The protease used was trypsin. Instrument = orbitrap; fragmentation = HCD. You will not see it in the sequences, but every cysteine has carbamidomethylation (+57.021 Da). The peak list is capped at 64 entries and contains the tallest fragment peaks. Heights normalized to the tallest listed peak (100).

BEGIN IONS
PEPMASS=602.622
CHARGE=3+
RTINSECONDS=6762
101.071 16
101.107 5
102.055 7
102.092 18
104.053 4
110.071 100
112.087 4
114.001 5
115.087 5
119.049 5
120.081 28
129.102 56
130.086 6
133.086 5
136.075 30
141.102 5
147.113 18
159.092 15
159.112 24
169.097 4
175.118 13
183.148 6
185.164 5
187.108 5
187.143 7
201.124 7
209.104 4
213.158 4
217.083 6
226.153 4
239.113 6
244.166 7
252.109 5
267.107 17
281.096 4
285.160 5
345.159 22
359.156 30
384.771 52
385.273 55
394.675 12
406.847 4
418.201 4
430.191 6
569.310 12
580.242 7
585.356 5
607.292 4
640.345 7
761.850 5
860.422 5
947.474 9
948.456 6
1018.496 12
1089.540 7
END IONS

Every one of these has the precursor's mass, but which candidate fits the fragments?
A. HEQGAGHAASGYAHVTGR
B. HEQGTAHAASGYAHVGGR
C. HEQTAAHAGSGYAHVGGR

HEQGAGHAASGYAHVTGR, choice A.

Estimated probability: 0.99
Assignments:
| m/z | ion |
|---|---|
| 175.118 | y1 |
| 569.310 | y5 |
| 285.160 | y5^2+ |
| 640.345 | y6 |
| 860.422 | y8 |
| 947.474 | y9 |
| 1018.496 | y10 |
| 1089.540 | y11 |
| 267.107 | b2 |
| 580.242 | b6 |
| 359.156 | b7^2+ |
| 394.675 | b8^2+ |
| 430.191 | b9^2+ |
| 761.850 | y16-NH3^2+ |
| 239.113 | a2 |
| 101.071 | imm. Q |
| 102.055 | imm. E |
| 110.071 | imm. H |
| 112.087 | imm. R-NH3 |
| 136.075 | imm. Y |